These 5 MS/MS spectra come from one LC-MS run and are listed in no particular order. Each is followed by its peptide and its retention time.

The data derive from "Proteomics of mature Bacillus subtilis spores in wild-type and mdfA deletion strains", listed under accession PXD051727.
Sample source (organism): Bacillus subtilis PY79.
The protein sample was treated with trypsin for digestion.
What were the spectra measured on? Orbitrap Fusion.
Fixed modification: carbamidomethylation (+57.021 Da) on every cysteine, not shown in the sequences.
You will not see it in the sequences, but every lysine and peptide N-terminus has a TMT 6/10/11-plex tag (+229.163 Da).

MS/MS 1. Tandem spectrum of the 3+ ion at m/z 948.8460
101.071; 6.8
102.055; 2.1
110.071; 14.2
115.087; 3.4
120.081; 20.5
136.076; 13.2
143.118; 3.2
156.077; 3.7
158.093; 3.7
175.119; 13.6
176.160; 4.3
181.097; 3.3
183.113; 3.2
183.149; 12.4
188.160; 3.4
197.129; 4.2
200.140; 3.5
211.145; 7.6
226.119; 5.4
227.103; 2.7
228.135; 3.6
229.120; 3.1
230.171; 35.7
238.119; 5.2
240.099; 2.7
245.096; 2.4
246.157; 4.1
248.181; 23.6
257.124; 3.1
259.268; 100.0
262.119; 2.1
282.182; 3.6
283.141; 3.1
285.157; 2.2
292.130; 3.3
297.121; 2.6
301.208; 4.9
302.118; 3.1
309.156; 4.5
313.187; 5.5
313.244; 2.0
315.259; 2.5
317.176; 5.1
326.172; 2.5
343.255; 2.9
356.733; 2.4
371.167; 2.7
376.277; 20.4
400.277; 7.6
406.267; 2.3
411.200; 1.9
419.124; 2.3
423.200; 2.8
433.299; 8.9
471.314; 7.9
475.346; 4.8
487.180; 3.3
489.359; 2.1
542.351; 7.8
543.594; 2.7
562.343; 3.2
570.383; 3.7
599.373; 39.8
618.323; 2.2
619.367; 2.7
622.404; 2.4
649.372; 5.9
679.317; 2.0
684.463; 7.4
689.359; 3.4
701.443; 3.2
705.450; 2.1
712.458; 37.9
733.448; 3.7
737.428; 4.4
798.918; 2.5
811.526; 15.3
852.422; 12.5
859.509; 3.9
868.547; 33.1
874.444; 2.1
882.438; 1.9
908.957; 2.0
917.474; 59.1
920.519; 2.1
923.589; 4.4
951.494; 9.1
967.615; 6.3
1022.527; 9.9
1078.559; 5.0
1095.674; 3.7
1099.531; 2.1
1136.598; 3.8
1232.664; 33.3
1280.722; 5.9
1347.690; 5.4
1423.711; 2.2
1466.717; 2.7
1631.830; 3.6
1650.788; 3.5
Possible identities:
  AVAAGIVGVQVDGMDPLAVYAATAEAR: 0.99
Fragment assignments:
175.119 y1
246.157 y2
618.323 y6
689.359 y7
852.422 y8
951.494 y9
1022.527 y10
1232.664 y12
1347.690 y13
1650.788 y16
301.208 b1
400.277 b2
471.314 b3
542.351 b4
599.373 b5
712.458 b6
811.526 b7
868.547 b8
967.615 b9
1095.674 b10
158.093 y1-NH3
684.463 a6
282.182 int(PLA)
285.157 int(GVQ)
313.187 int(AAGI)
326.172 int(DPL)
419.124 int(DGMD)
101.071 Imm-Q
102.055 Imm-E
136.076 Imm-Y
230.171 tag ion
RT: 101.1 min

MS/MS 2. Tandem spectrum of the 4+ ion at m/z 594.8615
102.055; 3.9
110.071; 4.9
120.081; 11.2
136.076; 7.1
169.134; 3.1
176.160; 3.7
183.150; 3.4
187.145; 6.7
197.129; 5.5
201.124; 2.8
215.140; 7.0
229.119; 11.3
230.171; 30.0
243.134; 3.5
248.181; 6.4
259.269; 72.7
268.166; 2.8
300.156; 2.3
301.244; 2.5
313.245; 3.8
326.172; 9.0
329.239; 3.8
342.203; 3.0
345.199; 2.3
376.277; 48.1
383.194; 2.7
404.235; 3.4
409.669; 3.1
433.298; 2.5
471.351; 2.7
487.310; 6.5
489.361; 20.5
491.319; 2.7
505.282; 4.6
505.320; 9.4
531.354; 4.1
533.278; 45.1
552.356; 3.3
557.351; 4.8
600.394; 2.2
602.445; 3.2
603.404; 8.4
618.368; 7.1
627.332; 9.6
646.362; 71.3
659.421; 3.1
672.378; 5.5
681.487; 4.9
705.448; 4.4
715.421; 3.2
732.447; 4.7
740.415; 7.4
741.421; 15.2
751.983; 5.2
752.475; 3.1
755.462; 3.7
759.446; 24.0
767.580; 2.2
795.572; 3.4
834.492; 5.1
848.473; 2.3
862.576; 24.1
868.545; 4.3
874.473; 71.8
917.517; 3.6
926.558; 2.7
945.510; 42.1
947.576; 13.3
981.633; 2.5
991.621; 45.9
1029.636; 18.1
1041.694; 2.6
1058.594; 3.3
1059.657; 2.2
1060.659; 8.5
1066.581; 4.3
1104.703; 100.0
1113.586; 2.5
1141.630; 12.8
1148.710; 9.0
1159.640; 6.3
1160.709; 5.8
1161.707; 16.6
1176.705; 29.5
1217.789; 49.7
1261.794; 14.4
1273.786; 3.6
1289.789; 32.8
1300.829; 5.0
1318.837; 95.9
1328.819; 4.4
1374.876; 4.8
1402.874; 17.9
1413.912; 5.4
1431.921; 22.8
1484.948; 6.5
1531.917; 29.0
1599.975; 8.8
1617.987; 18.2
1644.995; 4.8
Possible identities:
  SSELLDALTILEKEK: 0.99
Fragment assignments:
376.277 y1
505.320 y2
862.576 y3
991.621 y4
1104.703 y5
1217.789 y6
1318.837 y7
1431.921 y8
751.983 y9++
1617.987 y10
404.235 b2
533.278 b3
646.362 b4
759.446 b5
874.473 b6
945.510 b7
1058.594 b8
1159.640 b9
487.310 y2-H2O
600.394 y6-H2O++
1300.829 y7-H2O
1413.912 y8-H2O
1484.948 y9-H2O
1599.975 y10-H2O
1141.630 b9-H2O
505.282 a3
618.368 a4
917.517 a7
187.145 int(LT-CO)
197.129 int(LT-H2O)
201.124 int(LD-CO)
215.140 int(LT)
229.119 int(LD)
243.134 int(EL)
300.156 int(LDA)
342.203 int(LLD)
102.055 Imm-E
230.171 tag ion
RT: 102.5 min

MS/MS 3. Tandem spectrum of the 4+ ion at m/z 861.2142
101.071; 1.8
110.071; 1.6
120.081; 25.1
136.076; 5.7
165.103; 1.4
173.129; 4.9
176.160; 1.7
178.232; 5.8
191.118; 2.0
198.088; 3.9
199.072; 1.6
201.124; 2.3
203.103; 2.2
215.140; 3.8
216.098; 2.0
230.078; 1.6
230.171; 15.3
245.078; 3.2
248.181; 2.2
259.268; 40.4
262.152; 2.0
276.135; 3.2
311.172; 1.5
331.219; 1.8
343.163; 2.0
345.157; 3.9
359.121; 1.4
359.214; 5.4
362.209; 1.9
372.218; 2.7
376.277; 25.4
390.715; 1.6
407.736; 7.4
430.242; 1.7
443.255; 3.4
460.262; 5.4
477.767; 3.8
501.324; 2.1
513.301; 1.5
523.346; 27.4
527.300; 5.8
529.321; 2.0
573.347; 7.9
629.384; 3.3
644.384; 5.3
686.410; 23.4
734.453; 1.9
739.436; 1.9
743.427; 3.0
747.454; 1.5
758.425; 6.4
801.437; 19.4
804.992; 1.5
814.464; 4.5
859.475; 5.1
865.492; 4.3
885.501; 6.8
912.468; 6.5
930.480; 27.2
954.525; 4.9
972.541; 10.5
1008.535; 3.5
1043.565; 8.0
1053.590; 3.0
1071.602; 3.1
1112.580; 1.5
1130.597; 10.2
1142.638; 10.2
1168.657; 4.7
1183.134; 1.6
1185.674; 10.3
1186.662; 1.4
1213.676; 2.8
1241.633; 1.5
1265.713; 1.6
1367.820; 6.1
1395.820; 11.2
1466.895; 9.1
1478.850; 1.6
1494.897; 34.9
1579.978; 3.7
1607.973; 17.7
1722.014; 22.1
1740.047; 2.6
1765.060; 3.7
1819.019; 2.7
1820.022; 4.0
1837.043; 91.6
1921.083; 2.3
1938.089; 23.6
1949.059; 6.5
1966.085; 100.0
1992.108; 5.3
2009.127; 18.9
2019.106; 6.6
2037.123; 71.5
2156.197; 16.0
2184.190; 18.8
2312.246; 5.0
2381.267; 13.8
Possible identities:
  ETIANTLGRPLVLNDEAFQSIEDYFK: 0.99
Fragment assignments:
376.277 y1
523.346 y2
686.410 y3
801.437 y4
930.480 y5
1043.565 y6
1130.597 y7
359.214 b1
460.262 b2
573.347 b3
644.384 b4
758.425 b5
859.475 b6
1185.674 b9
1395.820 b11
1494.897 b12
1607.973 b13
1722.014 b14
1837.043 b15
1966.085 b16
2037.123 b17
2184.190 b18
2312.246 b19
912.468 y5-H2O
1112.580 y7-H2O
1241.633 y8-NH3
1168.657 b9-NH3
1265.713 b10-NH3
739.436 b12-NH3++
1819.019 b15-H2O
1820.022 b15-NH3
1949.059 b16-NH3
2019.106 b17-H2O
2381.267 b20-H2O
331.219 a1
1367.820 a11
1466.895 a12
1579.978 a13
1938.089 a16
2009.127 a17
2156.197 a18
173.129 int(SI-CO)
198.088 int(NT-H2O)
201.124 int(SI)
215.140 int(TI)
216.098 int(NT)
230.078 int(ND)
245.078 int(DE)
276.135 int(FQ)
343.163 int(LND)
359.121 int(NDE)
101.071 Imm-Q
120.081 Imm-F
136.076 Imm-Y
230.171 tag ion
RT: 112.0 min

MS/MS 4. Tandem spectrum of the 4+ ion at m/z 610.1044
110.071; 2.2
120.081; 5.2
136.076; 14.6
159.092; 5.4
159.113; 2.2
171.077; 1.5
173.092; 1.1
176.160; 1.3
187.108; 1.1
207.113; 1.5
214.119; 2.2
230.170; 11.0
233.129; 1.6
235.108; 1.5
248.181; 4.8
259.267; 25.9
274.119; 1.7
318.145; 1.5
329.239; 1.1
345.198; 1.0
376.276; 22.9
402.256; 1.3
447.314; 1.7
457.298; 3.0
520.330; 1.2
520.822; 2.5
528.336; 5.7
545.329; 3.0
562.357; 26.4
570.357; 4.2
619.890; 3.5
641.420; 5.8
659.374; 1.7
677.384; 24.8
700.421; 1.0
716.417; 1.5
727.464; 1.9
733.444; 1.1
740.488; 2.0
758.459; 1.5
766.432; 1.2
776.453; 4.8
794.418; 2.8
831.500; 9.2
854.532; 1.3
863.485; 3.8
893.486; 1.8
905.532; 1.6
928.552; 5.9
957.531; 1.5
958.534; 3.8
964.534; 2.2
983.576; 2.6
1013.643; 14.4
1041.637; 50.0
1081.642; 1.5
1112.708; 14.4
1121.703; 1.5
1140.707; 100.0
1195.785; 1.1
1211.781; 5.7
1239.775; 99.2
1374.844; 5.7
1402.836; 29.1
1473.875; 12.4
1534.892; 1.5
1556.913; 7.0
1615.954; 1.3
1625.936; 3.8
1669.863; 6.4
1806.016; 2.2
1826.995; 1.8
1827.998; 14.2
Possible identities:
  DKEPLVVYATSVDWK: 0.99
Fragment assignments:
376.276 y1
562.357 y2
677.384 y3
776.453 y4
863.485 y5
964.534 y6
345.198 b1
831.500 b3
928.552 b4
1041.637 b5
1140.707 b6
1239.775 b7
1402.836 b8
1473.875 b9
545.329 y2-NH3
659.374 y3-H2O
1556.913 b10-H2O
1013.643 a5
1112.708 a6
1211.781 a7
1374.844 a8
159.113 int(SV-CO)
173.092 int(AT)
187.108 int(SV)
207.113 int(YA-CO)
235.108 int(YA)
136.076 Imm-Y
159.092 Imm-W
230.170 tag ion
RT: 81.0 min

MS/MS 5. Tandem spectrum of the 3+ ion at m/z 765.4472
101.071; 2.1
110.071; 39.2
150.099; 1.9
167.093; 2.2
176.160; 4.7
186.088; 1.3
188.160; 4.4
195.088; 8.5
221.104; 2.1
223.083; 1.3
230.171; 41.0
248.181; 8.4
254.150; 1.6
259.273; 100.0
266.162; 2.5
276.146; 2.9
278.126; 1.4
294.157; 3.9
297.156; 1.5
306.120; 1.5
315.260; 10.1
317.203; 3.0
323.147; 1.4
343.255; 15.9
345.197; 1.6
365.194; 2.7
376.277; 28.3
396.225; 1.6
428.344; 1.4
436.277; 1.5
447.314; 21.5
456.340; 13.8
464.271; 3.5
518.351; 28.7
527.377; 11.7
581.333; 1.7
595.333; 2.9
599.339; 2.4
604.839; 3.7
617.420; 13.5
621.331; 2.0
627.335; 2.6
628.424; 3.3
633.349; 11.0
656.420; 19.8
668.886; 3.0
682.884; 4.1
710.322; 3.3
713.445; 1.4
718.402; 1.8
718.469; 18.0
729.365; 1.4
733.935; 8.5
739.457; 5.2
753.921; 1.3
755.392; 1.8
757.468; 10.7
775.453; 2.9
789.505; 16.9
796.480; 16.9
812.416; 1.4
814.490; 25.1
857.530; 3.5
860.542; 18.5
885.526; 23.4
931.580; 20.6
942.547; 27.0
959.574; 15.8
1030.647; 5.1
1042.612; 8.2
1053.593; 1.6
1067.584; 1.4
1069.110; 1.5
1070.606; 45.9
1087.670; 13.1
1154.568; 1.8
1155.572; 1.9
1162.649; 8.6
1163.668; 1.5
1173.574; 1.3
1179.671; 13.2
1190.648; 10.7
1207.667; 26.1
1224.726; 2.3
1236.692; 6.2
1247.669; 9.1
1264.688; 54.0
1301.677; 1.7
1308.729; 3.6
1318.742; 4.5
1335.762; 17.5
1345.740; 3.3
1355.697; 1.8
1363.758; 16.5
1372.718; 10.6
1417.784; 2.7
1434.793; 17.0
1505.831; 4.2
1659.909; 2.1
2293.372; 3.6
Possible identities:
  IIAETGAGQHGVAAATVAAK: 0.99
Fragment assignments:
376.277 y1
447.314 y2
518.351 y3
617.420 y4
718.469 y5
789.505 y6
860.542 y7
931.580 y8
1030.647 y9
1087.670 y10
1224.726 y11
343.255 b1
456.340 b2
527.377 b3
656.420 b4
757.468 b5
814.490 b6
885.526 b7
942.547 b8
1070.606 b9
1207.667 b10
1264.688 b11
1363.758 b12
1434.793 b13
1505.831 b14
1335.762 y12-NH3
739.457 b5-H2O
796.480 b6-H2O
1190.648 b10-NH3
595.333 b10-H2O++
1247.669 b11-NH3
1345.740 b12-H2O
1659.909 b16-H2O
315.260 a1
428.344 a2
628.424 a4
857.530 a7
1042.612 a9
1179.671 a10
1236.692 a11
167.093 int(HG-CO)
186.088 int(GQ)
195.088 int(HG)
294.157 int(HGV)
323.147 int(GQH)
365.194 int(HGVA)
101.071 Imm-Q
110.071 Imm-H
230.171 tag ion
RT: 51.1 min